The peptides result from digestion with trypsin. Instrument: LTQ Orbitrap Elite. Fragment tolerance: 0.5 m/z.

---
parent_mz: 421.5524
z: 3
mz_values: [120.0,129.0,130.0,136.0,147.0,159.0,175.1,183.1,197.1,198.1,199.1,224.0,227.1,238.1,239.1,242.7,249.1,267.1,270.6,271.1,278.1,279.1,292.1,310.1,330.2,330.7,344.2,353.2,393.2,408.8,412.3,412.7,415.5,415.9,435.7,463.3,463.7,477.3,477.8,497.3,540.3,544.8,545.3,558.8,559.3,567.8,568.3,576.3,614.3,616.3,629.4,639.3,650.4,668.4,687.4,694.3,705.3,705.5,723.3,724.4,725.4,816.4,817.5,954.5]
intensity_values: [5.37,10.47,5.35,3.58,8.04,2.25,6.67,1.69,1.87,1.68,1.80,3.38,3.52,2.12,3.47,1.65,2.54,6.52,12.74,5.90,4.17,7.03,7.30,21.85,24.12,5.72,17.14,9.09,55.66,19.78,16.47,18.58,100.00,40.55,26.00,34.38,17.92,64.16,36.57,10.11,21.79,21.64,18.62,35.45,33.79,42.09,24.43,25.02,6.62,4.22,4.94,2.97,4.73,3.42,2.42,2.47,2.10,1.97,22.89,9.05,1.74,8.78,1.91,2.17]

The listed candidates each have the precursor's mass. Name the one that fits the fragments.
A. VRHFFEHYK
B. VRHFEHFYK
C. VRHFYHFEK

A - VRHFFEHYK.

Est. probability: 0.99
Ions assigned: {"120.0": "imm(F)", "129.0": "y1-H2O or b2^2+", "136.0": "imm(Y)", "147.0": "y1", "238.1": "b2-H2O", "239.1": "b2-NH3", "270.6": "b4^2+", "292.1": "y2-H2O", "310.1": "y2", "344.2": "b5^2+", "353.2": "y5-H2O^2+", "393.2": "b3", "408.8": "b6^2+", "415.5": "precursor-H2O^3+", "435.7": "y6^2+", "477.3": "b7^2+", "540.3": "b4", "558.8": "b8^2+", "576.3": "y4", "687.4": "b5", "705.3": "y5-H2O", "723.3": "y5", "724.4": "y5 13C", "816.4": "b6", "817.5": "b6 13C"}